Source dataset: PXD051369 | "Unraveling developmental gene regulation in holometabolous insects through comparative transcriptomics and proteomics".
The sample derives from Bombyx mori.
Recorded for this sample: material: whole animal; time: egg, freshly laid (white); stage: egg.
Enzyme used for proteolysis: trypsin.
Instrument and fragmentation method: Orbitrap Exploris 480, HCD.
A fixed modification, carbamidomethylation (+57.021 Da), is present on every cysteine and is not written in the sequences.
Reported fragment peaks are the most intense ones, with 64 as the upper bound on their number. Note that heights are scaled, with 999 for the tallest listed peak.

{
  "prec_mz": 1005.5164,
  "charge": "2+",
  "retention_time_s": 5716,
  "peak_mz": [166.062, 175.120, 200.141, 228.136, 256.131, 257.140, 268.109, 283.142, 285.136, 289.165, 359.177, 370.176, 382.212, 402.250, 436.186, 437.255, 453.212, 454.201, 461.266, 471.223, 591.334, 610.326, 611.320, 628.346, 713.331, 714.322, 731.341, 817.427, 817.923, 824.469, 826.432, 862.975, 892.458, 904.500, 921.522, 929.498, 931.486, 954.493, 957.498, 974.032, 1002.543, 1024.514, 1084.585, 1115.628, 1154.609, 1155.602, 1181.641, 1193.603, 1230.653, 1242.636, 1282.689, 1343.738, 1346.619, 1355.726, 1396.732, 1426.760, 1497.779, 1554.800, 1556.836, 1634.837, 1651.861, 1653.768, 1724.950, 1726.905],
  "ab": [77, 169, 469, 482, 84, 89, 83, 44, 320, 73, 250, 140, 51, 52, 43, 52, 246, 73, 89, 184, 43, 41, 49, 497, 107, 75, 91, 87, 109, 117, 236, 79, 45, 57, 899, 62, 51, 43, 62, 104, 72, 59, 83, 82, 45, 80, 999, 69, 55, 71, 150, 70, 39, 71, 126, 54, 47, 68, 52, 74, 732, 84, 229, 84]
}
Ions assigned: 175.120 is y1, 200.141 is a2, 228.136 is b2, 256.131 is internal PGT, 359.177 is b3, 370.176 is internal PGTN, 402.250 is y3, 471.223 is internal PGTNT, 611.320 is y5-NH3, 628.346 is y5, 817.427 is y15-H2O++, 817.923 is y15-NH3++, 824.469 is y7, 826.432 is y15++, 904.500 is y8-NH3, 921.522 is y8, 1084.585 is y9, 1181.641 is y10, 1282.689 is y11, 1396.732 is y12, 1497.779 is y13, 1554.800 is y14, 1634.837 is y15-NH3, 1651.861 is y15
Match: NLMPGTNTPYPPVPENIR
Probability correct: 99%
Other candidates: n/a
Molecular formula: C89H140N24O27S
Calculated mass: 2009.0040 Da
Precursor mass error: +7.1 ppm
Intensity explained: 65%
Cleavages seen: 13 of 17
Source protein: Uncharacterized protein (101744608, A0A8R1WJX9)
Species: Bombyx mori
Probably co-isolated: FHPAGGVLDLSNNGLTQLR/2 at m/z 1005.04, with 285.136 is b2, 1002.543 is y9, 1115.628 is y10, 1230.653 is y11, 1343.738 is y12, 1724.950 is y17